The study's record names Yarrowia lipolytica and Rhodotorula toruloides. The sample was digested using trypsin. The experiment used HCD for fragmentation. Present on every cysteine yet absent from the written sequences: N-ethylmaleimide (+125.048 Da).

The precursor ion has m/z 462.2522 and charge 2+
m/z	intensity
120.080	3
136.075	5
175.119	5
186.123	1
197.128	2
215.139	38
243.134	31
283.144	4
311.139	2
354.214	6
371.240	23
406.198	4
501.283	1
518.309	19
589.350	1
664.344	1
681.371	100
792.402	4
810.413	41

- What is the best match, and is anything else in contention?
  IEYFPVR
Certainty: 99%

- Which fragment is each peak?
  120.080 = Imm-F | 136.075 = Imm-Y | 175.119 = y1+ | 197.128 = PV internal | 215.139 = a2+ | 243.134 = b2+ | 283.144 = YF-CO internal | 311.139 = YF internal | 354.214 = y3-NH3+ | 371.240 = y3+ | 406.198 = b3+ | 501.283 = y4-NH3+ | 518.309 = y4+ | 664.344 = y5-NH3+ | 681.371 = y5+ | 792.402 = y6-H2O+ | 810.413 = y6+

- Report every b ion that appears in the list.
  b2 and b3.

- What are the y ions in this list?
  y1, y3, y4, y5 and y6.

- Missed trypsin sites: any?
  No, none.

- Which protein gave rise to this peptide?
  Aspartyl proteinase (AAT19DRAFT_9950, A0A2T0A1H4, Rhodotorula toruloides), residues 267 to 273; it is shared, with other genes numbering 3.